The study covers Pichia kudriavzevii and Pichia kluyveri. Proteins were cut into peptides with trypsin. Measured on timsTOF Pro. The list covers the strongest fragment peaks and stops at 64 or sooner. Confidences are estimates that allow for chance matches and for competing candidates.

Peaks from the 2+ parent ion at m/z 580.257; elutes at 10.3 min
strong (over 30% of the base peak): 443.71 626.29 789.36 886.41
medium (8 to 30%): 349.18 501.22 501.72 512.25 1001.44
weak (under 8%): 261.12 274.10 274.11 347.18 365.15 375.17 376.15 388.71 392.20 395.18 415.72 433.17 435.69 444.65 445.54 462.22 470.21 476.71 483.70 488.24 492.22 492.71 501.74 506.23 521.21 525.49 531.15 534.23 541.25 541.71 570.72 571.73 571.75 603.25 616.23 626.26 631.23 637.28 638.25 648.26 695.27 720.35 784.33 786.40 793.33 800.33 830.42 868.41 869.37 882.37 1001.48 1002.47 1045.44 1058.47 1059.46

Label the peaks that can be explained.
349.18 y3+, 512.25 y4+, 626.29 y5+, 789.36 y6+, 395.18 y6++, 886.41 y7+, 443.71 y7++, 1001.44 y8+, 501.22 y8++, 1058.47 y9+, 274.10 b3+, 534.23 b5+, 648.26 b6+, 868.41 y7-H2O+, 869.37 y7-NH3+, 492.22 y8-H2O++, 492.71 y8-NH3++, 521.21 y9-NH3++, 631.23 b6-NH3+, 793.33 b7-H2O+, 506.23 a5+, 571.75 precursor-NH3++, 365.15 int. NYS, 375.17 int. PYN

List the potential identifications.
TGDPYNYSSR (99%)